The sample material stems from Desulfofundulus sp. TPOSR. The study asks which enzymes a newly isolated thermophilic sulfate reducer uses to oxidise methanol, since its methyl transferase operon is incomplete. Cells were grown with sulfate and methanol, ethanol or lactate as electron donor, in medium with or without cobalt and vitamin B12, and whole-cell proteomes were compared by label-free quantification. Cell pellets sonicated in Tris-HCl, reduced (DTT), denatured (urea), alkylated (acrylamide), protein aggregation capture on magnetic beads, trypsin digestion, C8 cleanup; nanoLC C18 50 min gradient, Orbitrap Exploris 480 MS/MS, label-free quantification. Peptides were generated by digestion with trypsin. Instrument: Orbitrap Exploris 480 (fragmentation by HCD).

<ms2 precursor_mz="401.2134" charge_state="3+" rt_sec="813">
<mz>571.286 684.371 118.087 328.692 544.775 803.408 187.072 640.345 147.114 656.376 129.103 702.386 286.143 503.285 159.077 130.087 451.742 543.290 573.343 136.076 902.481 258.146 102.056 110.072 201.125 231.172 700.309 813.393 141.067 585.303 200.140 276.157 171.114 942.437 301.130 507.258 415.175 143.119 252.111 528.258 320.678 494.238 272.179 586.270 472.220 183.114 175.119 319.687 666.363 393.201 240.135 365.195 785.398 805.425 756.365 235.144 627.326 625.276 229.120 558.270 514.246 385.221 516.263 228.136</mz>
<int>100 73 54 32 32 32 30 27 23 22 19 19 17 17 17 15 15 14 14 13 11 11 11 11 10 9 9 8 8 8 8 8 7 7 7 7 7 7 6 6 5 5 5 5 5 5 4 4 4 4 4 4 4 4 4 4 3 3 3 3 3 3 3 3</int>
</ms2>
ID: LGEVYHNIEK
Probability correct: 99%
Not ruled out: -
PTMs: none
Monoisotopic mass: 1200.6139 Da
Precursor mass error: +3.7 ppm
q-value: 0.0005
Source protein: Universal stress protein family protein (SAMN02745219_02505, A0A1M6J4N6)
Position in protein: 53-62
Observed mass: 1200.618 Da
Labelled peaks:
E immonium: 102.06
H immonium: 110.07
y1-H2O: 129.10
y1-NH3: 130.09
Y immonium: 136.08
a2: 143.12
y1: 147.11
b2: 171.11
y2-H2O: 258.15
y2: 276.16
int GEV: 286.14
y5^2+: 320.68
int HNI: 365.20
y6-H2O^2+: 393.20
int YHN: 415.18
y7^2+: 451.74
int HNIE: 494.24
y4: 503.29
y8-H2O^2+: 507.26
int VYHN: 514.25
y8^2+: 516.26
int YHNI: 528.26
y9^2+: 544.78
y5: 640.35
y6-H2O: 785.40
y6: 803.41
b7: 813.39
y7: 902.48